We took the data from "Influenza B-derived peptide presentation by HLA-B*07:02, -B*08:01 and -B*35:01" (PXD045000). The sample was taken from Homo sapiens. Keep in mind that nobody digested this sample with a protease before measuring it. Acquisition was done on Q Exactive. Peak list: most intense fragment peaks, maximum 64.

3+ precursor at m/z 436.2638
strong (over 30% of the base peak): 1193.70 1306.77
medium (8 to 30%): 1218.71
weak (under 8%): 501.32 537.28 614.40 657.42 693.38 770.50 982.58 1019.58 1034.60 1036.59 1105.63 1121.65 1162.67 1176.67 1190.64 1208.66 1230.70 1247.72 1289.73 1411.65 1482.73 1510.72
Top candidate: APRPDRLVNRL (90%)
Mods: none; Chemical formula: C56H99N21O15; Monoisotopic mass: 1305.7630 Da; Precursor mass error: +5.1 ppm; Explained intensity: 59%; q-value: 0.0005; From protein: Cold shock domain-containing protein E1 (CSDE1, O75534); Protein positions: 747-757; Organism: Homo sapiens; Neutral mass: 1305.770 Da; Order not fixed by the main ion series: A1-R3, P4-D5, V8-N9, R10-L11
Peak labels:
y_4: 501.32
y_5 +L: 614.40
y_6 +R: 770.50
y_8 +PD: 982.58
b_5: 537.28
b_6 +R: 693.38
b_9 +LVN: 1019.58
y_9-NH3: 1121.65
y_10-NH3: 1218.71
prec: 1306.77